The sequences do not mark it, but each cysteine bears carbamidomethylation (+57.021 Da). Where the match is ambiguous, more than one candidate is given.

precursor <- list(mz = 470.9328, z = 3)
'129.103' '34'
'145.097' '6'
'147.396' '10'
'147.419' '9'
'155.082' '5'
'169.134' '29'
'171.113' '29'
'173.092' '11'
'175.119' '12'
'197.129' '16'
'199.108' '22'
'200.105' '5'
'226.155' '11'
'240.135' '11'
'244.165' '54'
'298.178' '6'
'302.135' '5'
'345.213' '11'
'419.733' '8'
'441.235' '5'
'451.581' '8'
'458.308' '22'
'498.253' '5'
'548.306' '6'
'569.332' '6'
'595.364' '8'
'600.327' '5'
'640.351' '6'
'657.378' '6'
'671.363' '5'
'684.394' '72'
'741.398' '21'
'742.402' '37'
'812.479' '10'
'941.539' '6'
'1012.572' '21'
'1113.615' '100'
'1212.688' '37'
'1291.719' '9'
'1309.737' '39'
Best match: TPVTAEKPEITPK
Confidence: very high
Other candidates: n/a
Error: -0.0 ppm; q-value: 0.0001; From protein: Uncharacterized protein LOC113498792 (LOC113498792, A0A7E5W275); Position in protein: 151-163; Residues whose order the peaks leave open: P8-I10, P12-K13
What each peak is: {"129.103": "y1-H2O", "145.097": "int. TA-CO", "155.082": "int. TA-H2O", "169.134": "int. PV-CO", "171.113": "a2", "173.092": "int. TA", "197.129": "int. PV", "199.108": "b2", "226.155": "y2-H2O", "244.165": "y2", "298.178": "b3", "302.135": "int. TAE", "345.213": "y3", "441.235": "int. PEIT", "498.253": "int. PVTAE", "548.306": "y10-H2O(2+)", "569.332": "y5-H2O", "684.394": "y6", "812.479": "y7", "941.539": "y8", "1012.572": "y9", "1113.615": "y10", "1212.688": "y11", "1291.719": "y12-H2O", "1309.737": "y12"}

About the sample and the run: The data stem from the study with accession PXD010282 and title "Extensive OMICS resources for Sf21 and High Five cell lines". Species listed for the study: Spodoptera frugiperda and Trichoplusia ni. Cleaved with trypsin. Fragment peaks have been charge-reduced to 1+ wherever their charge could be determined.